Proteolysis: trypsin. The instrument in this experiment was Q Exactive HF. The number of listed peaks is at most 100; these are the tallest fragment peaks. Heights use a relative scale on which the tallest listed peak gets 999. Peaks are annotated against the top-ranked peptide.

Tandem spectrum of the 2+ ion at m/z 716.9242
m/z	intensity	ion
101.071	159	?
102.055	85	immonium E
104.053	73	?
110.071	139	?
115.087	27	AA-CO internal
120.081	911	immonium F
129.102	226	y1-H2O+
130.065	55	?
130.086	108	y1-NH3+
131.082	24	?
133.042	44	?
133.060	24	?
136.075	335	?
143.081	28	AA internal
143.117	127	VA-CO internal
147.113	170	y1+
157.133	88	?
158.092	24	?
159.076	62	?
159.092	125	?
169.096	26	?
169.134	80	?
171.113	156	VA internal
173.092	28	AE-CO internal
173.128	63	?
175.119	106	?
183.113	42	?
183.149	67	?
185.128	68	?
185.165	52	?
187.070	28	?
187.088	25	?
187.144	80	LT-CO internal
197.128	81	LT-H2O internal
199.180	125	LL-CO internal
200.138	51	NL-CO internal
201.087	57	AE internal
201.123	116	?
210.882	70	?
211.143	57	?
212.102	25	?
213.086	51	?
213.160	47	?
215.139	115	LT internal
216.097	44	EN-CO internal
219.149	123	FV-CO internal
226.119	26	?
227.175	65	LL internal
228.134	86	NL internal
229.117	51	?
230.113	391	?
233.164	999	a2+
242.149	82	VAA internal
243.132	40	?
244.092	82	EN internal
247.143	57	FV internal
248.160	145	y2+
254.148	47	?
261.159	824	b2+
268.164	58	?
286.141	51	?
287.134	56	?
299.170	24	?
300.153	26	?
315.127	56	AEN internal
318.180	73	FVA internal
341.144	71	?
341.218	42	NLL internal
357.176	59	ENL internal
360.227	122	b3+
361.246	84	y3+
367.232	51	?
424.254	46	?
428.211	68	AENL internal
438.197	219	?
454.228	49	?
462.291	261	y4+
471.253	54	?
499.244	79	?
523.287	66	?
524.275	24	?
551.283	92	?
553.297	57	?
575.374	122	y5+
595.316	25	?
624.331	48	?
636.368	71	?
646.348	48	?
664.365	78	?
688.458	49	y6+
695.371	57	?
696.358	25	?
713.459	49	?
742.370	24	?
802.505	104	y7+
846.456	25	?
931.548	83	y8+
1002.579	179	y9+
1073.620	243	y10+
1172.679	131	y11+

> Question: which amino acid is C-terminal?
K = lysine.

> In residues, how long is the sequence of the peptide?
It has 13 residues.

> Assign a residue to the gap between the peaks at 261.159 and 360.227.
The gap equals 99.068 and corresponds to valine (V), which has a residue mass of 99.068.

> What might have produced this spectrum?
{"LFVAAENLLTLTK": "99%"}

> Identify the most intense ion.
For m/z 233.164, the assignment is a2+: the first 2 residues (LF), charge 1+, minus CO.

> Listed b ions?
b2 and b3.

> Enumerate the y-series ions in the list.
y1, y2, y3, y4, y5, y6, y7, y8, y9, y10 and y11.